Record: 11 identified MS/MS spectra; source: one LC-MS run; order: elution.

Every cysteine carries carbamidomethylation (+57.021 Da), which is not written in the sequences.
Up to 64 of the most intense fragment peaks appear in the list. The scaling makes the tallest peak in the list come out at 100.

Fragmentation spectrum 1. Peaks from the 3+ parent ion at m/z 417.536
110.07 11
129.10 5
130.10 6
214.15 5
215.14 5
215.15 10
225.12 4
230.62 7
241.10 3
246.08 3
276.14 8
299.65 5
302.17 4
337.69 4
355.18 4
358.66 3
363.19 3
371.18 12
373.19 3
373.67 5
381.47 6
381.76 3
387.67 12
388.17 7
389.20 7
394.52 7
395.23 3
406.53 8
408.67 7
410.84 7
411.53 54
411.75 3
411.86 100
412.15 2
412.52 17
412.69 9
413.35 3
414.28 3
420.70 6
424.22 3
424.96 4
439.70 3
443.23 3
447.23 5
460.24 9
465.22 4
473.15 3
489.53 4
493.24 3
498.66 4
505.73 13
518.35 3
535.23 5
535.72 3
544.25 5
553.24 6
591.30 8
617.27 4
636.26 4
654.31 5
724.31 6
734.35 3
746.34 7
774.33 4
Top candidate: QLMHSGHPSEK
P(correct): 0.98
Could also be: none found
Marked peaks: y(3) 363.19; y(4) 460.24; y(4)++ 230.62; y(7)++ 371.18; y(8)++ 439.70; b(3) 373.19; b(6) 654.31; y(1)-H2O 129.10; y(7)-NH3 724.31; b(2)-NH3 225.12; b(3)-H2O 355.18; b(7)-NH3 774.33; b(7)-NH3++ 387.67; a(2) 214.15; prec-H2O+++ 411.53; prec-NH3+++ 411.86; H immonium 110.07

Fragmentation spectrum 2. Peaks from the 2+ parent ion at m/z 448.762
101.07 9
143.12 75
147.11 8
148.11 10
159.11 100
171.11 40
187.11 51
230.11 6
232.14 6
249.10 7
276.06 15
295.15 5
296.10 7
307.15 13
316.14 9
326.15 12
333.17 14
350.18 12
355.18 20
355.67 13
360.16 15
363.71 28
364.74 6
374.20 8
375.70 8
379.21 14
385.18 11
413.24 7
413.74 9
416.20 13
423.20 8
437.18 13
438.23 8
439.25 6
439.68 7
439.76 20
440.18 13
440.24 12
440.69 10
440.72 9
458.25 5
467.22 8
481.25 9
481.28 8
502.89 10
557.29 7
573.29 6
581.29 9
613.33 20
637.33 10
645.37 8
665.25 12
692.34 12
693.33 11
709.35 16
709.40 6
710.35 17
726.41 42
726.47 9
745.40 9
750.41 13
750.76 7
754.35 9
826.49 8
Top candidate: AVIDHTIK
P(correct): 0.98
Could also be: none found
Marked peaks: y(5) 613.33; y(6) 726.41; y(6)++ 363.71; y(7)++ 413.24; b(2) 171.11; b(6) 637.33; b(7) 750.41; a(2) 143.12; prec-H2O++ 439.76

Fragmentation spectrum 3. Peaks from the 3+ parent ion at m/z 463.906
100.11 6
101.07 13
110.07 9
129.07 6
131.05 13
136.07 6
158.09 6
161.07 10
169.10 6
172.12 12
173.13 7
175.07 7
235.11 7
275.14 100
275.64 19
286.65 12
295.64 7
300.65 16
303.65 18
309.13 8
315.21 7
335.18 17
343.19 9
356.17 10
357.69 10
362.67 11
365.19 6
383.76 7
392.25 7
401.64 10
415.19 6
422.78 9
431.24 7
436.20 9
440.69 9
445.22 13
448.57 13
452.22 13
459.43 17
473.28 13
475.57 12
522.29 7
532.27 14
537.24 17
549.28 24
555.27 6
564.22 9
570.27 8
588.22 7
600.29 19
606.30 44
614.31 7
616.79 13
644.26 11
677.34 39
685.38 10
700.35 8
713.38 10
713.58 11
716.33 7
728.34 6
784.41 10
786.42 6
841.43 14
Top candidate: AFHPFIAGPYNR
P(correct): 0.99
Could also be: none found
Marked peaks: y(3) 452.22; y(4) 549.28; y(4)++ 275.14; y(5) 606.30; y(5)++ 303.65; y(6) 677.34; b(3) 356.17; b(5) 600.29; b(5)++ 300.65; b(6) 713.38; b(7) 784.41; b(8) 841.43; y(1)-NH3 158.09; a(6) 685.38; int(AG-CO) 101.07; int(AG) 129.07; H immonium 110.07; Y immonium 136.07

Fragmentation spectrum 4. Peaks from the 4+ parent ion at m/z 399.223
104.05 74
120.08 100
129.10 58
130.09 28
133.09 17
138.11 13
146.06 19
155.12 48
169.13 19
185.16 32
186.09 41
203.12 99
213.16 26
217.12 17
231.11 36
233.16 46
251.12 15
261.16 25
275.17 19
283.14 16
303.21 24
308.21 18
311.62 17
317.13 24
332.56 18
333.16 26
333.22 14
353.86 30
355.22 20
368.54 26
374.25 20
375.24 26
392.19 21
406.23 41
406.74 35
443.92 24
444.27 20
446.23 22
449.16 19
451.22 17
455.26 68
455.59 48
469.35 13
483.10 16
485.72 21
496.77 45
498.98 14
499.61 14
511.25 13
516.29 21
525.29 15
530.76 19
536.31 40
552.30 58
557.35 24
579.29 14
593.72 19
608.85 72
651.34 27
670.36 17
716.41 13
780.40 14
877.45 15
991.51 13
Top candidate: VMFLLVDKETDKR
P(correct): 0.90
Could also be: none found
Marked peaks: y(2) 303.21; y(7)++ 446.23; y(9)++ 552.30; y(9)+++ 368.54; y(10)++ 608.85; y(11)+++ 455.26; b(2) 231.11; a(2) 203.12; int(FLL) 374.25; M immonium 104.05; F immonium 120.08

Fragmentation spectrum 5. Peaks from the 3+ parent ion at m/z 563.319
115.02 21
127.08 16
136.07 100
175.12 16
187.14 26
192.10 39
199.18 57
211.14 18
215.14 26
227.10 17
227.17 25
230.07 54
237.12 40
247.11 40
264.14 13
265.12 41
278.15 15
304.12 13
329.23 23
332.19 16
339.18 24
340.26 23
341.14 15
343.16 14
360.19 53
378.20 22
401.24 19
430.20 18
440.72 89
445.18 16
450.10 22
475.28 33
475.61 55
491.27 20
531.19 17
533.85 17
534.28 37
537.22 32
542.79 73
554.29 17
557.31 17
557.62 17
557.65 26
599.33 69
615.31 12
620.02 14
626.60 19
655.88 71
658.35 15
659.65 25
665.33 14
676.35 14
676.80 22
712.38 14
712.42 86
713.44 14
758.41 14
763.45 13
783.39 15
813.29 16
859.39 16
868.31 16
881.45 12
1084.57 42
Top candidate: YTIIIPENLKPQMK
P(correct): 0.90
Could also be: none found
Marked peaks: y(9) 1084.57; y(9)++ 542.79; y(10)++ 599.33; y(11)++ 655.88; y(12)++ 712.42; y(12)+++ 475.28; b(2) 265.12; b(3) 378.20; y(9)-NH3++ 534.28; b(2)-H2O 247.11; b(3)-H2O 360.19; a(2) 237.12; prec-H2O+++ 557.31; prec-NH3+++ 557.65; int(III) 340.26; int(PEN) 341.14; Y immonium 136.07; y(12)+++ isotope 475.61

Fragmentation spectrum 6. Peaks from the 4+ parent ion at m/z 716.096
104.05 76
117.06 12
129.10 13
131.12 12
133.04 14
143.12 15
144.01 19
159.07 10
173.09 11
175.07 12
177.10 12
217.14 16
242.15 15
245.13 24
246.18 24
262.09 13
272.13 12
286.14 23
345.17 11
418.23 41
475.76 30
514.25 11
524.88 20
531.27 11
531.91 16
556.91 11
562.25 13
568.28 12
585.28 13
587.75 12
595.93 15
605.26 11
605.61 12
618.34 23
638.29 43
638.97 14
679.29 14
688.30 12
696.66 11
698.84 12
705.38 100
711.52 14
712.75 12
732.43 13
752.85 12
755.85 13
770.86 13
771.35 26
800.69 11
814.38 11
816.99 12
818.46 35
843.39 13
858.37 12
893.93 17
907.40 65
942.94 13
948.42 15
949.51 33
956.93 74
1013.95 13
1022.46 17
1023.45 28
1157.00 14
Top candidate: CELAFLHTSHCLASGEVMISSLGDVK
P(correct): 0.90
Could also be: none found
Marked peaks: y(2) 246.18; y(4) 418.23; y(6) 618.34; y(7) 705.38; y(8) 818.46; y(9) 949.51; b(13)++ 770.86; b(13)+++ 514.25; b(14)++ 814.38; b(15)+++ 562.25; b(16)++ 907.40; b(16)+++ 605.26; b(17)++ 956.93; b(17)+++ 638.29; b(18)++ 1022.46; b(21)-H2O++ 1157.00; a(1) 133.04; a(2) 262.09; int(SS) 175.07; int(MI-CO) 217.14; int(MI) 245.13; int(GEV) 286.14; M immonium 104.05

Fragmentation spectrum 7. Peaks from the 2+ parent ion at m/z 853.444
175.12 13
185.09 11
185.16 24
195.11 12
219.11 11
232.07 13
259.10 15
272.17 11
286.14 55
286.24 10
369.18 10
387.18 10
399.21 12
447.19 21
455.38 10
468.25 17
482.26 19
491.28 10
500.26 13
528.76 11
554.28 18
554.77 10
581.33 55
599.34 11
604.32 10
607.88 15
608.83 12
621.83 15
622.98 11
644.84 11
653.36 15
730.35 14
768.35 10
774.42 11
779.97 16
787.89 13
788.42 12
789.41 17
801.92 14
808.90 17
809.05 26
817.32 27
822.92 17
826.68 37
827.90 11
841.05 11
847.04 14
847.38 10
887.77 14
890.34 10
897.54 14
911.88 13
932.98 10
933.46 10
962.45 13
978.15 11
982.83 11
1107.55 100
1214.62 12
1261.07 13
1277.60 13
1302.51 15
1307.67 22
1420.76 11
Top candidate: DAVITVPVFFNQAER
P(correct): 0.90
Could also be: none found
Marked peaks: y(1) 175.12; y(9) 1107.55; y(9)++ 554.28; y(11) 1307.67; y(12) 1420.76; b(3) 286.14; b(6) 599.34; b(5)-H2O 482.26; b(6)-H2O 581.33

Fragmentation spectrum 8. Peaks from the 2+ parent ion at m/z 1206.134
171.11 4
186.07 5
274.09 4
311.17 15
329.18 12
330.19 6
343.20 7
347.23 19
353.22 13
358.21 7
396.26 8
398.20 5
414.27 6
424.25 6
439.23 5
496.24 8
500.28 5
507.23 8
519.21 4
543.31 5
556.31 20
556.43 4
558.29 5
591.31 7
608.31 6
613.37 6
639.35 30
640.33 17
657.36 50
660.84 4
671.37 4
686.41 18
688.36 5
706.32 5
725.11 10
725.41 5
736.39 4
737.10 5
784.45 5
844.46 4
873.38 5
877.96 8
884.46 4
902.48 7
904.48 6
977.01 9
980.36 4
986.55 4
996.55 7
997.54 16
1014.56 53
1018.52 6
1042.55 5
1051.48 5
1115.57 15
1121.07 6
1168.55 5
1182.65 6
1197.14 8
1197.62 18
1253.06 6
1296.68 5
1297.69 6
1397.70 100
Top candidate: AVASLNTPFIPANPNMSPLESIK
P(correct): 0.99
Could also be: none found
Marked peaks: y(3) 347.23; y(6) 686.41; y(8) 904.48; y(9) 1018.52; y(10) 1115.57; y(13) 1397.70; y(16)++ 877.96; y(21)++ 1121.07; b(2) 171.11; b(4) 329.18; b(6) 556.31; b(7) 657.36; b(10) 1014.56; b(12) 1182.65; b(13) 1296.68; b(4)-H2O 311.17; b(5)-H2O 424.25; b(7)-H2O 639.35; b(7)-NH3 640.33; b(8)-H2O 736.39; b(9)-NH3 884.46; b(10)-H2O 996.55; b(10)-NH3 997.54; prec-H2O++ 1197.14; prec-NH3++ 1197.62; int(PFI) 358.21; b(13) isotope 1297.69

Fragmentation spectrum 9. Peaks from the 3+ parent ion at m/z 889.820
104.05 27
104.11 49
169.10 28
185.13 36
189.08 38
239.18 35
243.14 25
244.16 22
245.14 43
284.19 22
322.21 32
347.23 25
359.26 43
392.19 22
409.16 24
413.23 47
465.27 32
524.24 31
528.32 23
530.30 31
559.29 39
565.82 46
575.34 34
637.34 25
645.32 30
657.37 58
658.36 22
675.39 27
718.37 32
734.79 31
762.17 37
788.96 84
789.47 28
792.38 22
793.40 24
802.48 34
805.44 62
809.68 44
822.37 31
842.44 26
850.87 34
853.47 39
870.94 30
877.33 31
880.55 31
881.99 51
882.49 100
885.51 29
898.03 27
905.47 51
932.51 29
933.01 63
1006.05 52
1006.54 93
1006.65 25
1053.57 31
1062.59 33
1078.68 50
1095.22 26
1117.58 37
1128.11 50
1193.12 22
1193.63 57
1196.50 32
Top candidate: VALEMLFTGEPISAQEALLHGLLSK
P(correct): 0.90
Could also be: none found
Marked peaks: y(3) 347.23; y(8) 880.55; y(15)++ 788.96; y(16)++ 853.47; y(17)++ 881.99; y(18)++ 932.51; y(19)++ 1006.05; y(20)++ 1062.59; y(21)++ 1128.11; b(3) 284.19; b(4) 413.23; b(6) 657.37; b(8) 905.47; y(13)-NH3++ 675.39; y(20)-H2O++ 1053.57; M immonium 104.05; y(17)++ isotope 882.49; y(18)++ isotope 933.01; y(19)++ isotope 1006.54

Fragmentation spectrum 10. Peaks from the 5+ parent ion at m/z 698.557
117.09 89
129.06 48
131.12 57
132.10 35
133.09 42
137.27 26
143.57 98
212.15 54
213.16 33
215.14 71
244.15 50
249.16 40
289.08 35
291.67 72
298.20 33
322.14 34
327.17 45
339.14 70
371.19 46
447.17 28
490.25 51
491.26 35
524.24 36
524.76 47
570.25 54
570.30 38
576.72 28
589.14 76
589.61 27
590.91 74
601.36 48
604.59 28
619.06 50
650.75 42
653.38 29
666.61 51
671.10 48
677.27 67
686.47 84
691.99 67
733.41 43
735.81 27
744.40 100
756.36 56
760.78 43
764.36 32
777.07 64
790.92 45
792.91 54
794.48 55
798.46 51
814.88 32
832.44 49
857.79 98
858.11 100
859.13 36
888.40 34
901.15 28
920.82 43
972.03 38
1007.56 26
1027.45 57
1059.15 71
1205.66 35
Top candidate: YGTPEELQELVDTAHSMGIIVLLDVVHSHASK
P(correct): 0.90
Could also be: none found
Marked peaks: y(9)++ 490.25; y(9)+++ 327.17; y(11) 1205.66; y(15)++ 794.48; y(18)++ 972.03; y(19)++ 1007.56; y(22)+++ 777.07; y(24)+++ 857.79; b(3) 322.14; b(6) 677.27

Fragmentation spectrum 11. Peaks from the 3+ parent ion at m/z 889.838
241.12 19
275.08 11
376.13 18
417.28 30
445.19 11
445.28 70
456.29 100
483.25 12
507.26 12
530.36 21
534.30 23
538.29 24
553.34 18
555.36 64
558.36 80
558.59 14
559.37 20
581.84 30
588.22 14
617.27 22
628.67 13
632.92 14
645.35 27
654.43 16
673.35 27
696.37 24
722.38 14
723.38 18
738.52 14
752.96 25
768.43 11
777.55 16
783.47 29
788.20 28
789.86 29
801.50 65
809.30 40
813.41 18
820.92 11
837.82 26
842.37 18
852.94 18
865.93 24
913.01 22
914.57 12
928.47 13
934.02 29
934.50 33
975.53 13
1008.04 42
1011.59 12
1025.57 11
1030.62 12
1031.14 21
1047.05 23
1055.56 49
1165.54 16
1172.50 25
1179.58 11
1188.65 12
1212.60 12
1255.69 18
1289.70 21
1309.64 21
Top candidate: IIFALPGNPVSAVVTCNLFVVPALR
P(correct): 0.90
Could also be: none found
Marked peaks: y(4) 456.29; y(5) 555.36; y(6) 654.43; y(7) 801.50; y(8) 914.57; y(10) 1188.65; y(11) 1289.70; y(11)++ 645.35; y(20)++ 1055.56; b(4) 445.28; b(5) 558.36; y(9)-NH3 1011.59; y(17)-NH3++ 913.01; y(20)-NH3++ 1047.05; a(4) 417.28; a(5) 530.36

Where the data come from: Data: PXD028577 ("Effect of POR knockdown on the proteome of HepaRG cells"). The sample under study is from Homo sapiens. Proteomic effects of CRISPR/Cas9-mediated POR knockdown in the human hepatic cell line HepaRG were studied. Two independent POR knockdown lines were compared with a vector control line using label-free LC-MS/MS, with three biological replicates each. Sample conditions: strain: HepaRG; material: differentiated HepaRG cells. Proteolysis was carried out with trypsin. Source instrument: 6550 iFunnel Q-TOF LC/MS.